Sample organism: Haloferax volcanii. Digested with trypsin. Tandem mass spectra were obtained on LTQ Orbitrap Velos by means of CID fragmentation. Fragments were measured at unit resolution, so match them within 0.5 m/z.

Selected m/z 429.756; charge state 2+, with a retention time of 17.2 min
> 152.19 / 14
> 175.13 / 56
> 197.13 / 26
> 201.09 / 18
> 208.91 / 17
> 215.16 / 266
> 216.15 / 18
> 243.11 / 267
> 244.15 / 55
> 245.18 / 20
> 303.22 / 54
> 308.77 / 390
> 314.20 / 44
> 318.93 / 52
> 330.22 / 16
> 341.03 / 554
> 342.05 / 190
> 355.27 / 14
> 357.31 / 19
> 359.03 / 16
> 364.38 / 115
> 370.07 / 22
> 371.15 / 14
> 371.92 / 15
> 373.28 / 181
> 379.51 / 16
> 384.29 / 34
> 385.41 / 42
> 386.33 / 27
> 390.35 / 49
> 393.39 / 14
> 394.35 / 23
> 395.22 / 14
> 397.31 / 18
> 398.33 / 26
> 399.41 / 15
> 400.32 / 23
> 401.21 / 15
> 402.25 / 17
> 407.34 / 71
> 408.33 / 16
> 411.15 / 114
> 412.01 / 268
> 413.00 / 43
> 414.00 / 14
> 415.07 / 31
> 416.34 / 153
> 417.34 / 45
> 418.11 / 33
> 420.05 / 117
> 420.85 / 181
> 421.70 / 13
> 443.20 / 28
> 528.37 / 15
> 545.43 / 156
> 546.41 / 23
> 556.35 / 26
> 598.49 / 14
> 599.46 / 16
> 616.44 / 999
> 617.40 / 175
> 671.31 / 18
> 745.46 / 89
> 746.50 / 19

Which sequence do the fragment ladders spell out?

The uncharged mass of the precursor at m/z 429.756 (2+) is 857.497 Da.

y-ion series, C-terminus onward, starting at 19.018 (water plus a proton):
y1 175.13: +156.11 = R
y2 303.22: +128.09 = K/Q
y3 416.34: +113.12 = L/I
y4 545.43: +129.09 = E
y5 616.44: +71.01 = A
y6 745.46: +129.02 = E
Subtract the last y ion from the whole peptide (MH+): 113.04 = L/I

b ladder from the N-terminus, baseline proton = 1.007:
b2 243.11: +242.10 = possibly E + L/I, or K/Q + N (order not shown)
b3 314.20: +71.09 = A
b4 443.20: +129.00 = E
b5 556.35: +113.15 = L/I
From: last b ion; to: whole peptide (MH+ - H2O); difference: 284.14 = possibly F + H, or H + M(+15.99), or K/Q + R (order not shown)

Sequence matched: LEAELKR (theoretical mass 857.497 Da). The steps do not tell L from I or K from Q, so the letters chosen there are not shown by the ladders.

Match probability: 99%
Annotation:
mz,ion
175.13,y1
303.22,y2
416.34,y3
545.43,y4
616.44,y5
308.77,y5 2+
745.46,y6
373.28,y6 2+
243.11,b2
314.20,b3
443.20,b4
556.35,b5
398.33,y3-H2O
364.38,y6-H2O 2+
215.16,a2
420.85,precursor-H2O 2+
417.34,y3 M+1
546.41,y4 M+1
617.40,y5 M+1
746.50,y6 M+1